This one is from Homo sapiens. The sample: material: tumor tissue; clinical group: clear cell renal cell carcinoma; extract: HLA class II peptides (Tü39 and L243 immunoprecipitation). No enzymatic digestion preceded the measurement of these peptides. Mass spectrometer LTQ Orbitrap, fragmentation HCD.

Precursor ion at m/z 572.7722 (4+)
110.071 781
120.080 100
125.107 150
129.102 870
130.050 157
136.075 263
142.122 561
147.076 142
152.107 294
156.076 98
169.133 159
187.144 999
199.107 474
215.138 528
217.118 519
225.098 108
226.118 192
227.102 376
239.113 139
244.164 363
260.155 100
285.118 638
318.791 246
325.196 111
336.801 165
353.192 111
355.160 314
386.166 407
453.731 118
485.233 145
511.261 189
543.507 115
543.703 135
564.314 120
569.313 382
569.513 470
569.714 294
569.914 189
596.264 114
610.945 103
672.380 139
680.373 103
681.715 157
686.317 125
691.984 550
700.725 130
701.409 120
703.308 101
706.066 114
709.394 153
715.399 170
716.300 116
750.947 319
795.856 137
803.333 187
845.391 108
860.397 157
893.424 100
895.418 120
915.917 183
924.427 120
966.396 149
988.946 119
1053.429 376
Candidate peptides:
1. LTPEQWKSHKSYSCQVTHE, probability 99%
Modified residues: none | Formula: C100H150N28O32S | Precursor error: -4.1 ppm | Explained intensity: 42% | Backbone bonds with an ion: 12 of 18 | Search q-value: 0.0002 | Source protein: Immunoglobulin lambda constant 3 (IGLC3, P0DOY3) | Protein positions: 74-92 | Taxon: Homo sapiens | Order not fixed by the main ion series: L1-T2, W6-K7, S8-K10, C14-Q15, H18-E19
Peak annotations: y2 (285.118) | y3 (386.166) | y4 (485.233) | y6 (716.300) | y7 (803.333) | y8 (966.396) | y9 (1053.429) | y12 2+ (703.308) | y14 2+ (860.397) | y15 2+ (924.427) | y16 2+ (988.946) | y17 3+ (691.984) | b2 (215.138) | y1-H2O (130.050) | y5-NH3 (596.264) | y15-NH3 2+ (915.917) | b15-H2O 2+ (893.424) | a2 (187.144) | internal KSH (353.192) | internal PEQ (355.160) | imm(H) (110.071) | imm(Y) (136.075)